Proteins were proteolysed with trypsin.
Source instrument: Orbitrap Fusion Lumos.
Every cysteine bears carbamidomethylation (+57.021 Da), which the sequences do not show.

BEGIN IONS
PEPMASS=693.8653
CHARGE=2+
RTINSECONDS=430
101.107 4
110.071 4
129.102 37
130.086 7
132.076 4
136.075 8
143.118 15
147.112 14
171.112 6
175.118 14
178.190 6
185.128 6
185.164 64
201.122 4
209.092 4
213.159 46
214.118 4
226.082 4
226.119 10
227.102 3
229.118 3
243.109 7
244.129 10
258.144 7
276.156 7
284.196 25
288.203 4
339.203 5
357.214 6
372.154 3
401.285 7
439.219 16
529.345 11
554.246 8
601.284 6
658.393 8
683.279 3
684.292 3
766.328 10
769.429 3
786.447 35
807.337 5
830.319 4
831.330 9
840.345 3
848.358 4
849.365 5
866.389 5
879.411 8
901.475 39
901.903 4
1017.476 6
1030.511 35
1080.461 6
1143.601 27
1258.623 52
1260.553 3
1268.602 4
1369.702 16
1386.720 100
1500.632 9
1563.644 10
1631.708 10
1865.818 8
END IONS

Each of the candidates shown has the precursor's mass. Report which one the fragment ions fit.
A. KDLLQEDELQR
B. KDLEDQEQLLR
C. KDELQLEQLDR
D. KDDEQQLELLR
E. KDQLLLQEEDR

B.

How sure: secure, 99%
Fragment annotation: {"175.118": "y(1)", "288.203": "y(2)", "401.285": "y(3)", "529.345": "y(4)", "658.393": "y(5)", "786.447": "y(6)", "901.475": "y(7)", "1030.511": "y(8)", "1143.601": "y(9)", "1258.623": "y(10)", "244.129": "b(2)", "357.214": "b(3)", "601.284": "b(5)", "769.429": "y(6)-NH3", "226.119": "b(2)-H2O", "227.102": "b(2)-NH3", "339.203": "b(3)-H2O", "101.107": "a(1)", "1386.720": "parent"}